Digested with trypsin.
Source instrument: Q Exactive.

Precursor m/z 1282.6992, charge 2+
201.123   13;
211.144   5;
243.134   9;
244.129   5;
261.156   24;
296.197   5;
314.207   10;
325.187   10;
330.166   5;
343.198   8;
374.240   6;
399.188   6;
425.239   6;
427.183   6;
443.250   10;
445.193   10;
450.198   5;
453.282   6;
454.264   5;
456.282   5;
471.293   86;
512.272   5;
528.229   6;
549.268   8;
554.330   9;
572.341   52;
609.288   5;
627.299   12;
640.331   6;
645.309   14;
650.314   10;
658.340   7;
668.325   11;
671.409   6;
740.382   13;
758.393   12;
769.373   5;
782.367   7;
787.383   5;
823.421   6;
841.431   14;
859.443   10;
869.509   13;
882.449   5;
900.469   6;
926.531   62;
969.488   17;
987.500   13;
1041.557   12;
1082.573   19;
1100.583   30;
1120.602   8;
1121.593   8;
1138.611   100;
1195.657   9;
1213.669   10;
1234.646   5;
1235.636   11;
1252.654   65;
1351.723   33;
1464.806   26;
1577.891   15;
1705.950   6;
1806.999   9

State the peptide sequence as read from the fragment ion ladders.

The precursor has m/z 1282.6992 and charge 2+, which gives a neutral mass of 2563.384 Da.

y ions read from the C-terminal end; the starting point is water plus a proton (19.018):
y2 261.156: +242.138 = a gap that may be E + L/I, or K + N (this step gives no order)
y3 374.240: +113.084 = L/I
y4 471.293: +97.053 = P
y5 572.341: +101.048 = T
y6 671.409: +99.068 = V
y8 869.509: +198.100 = a gap that may be P + T (this step gives no order)
y9 926.531: +57.022 = G
y10 1041.557: +115.026 = D
y11 1138.611: +97.054 = P
y12 1252.654: +114.043 = N
y13 1351.723: +99.069 = V
y14 1464.806: +113.083 = L/I
y15 1577.891: +113.085 = L/I
y16 1705.950: +128.059 = Q
y17 1806.999: +101.049 = T
From the last y ion to the intact peptide (MH+): 757.39 = residues not identified by this step

For the b series, read from the N-terminus and start from a proton (1.007):
b2 201.123: +200.116 = a gap that may be L/I + S, or T + V (this step gives no order)
b3 314.207: +113.084 = L/I
b4 443.250: +129.043 = E
b6 645.309: +202.059 = a gap that may be A + M, or D + S (this step gives no order)
b7 758.393: +113.084 = L/I
b8 859.443: +101.050 = T
b9 987.500: +128.057 = Q
b10 1100.583: +113.083 = L/I
b11 1213.669: +113.086 = L/I

These singly charged ions give only part of the sequence: (200.116 Da)LE(202.059 Da)LTQLLVNPDG(198.100 Da)VTPL(242.138 Da). Mass does not tell L from I, so L stands for either.

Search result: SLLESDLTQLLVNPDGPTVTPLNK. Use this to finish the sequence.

200.116 Da is SL, whose residues add up to 200.116.
202.059 Da is SD, whose residues add up to 202.059.
198.100 Da is PT, whose residues add up to 198.100.
242.138 Da is NK, whose residues add up to 242.138.
Peptide mass: 2563.374 Da (calculated).

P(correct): 99%
Fragment annotation:
ion	m/z
y2	261.156
y3	374.240
y4	471.293
y5	572.341
y6	671.409
y8	869.509
y9	926.531
y10	1041.557
y11	1138.611
y12	1252.654
y13	1351.723
y14	1464.806
y15	1577.891
y16	1705.950
y17	1806.999
b2	201.123
b3	314.207
b4	443.250
b6	645.309
b7	758.393
b8	859.443
b9	987.500
b10	1100.583
b11	1213.669
y2-NH3	244.129
y4-H2O	453.282
y4-NH3	454.264
y5-H2O	554.330
y11-H2O	1120.602
y11-NH3	1121.593
y12-H2O	1234.646
y12-NH3	1235.636
b3-H2O	296.197
b4-H2O	425.239
b5-H2O	512.272
b6-H2O	627.299
b7-H2O	740.382
b8-H2O	841.431
b9-H2O	969.488
b10-H2O	1082.573
b11-H2O	1195.657
PL internal	211.144
LE internal	243.134
PLN internal	325.187
LES internal	330.166
LTQ internal	343.198
LESD internal	445.193
LTQL internal	456.282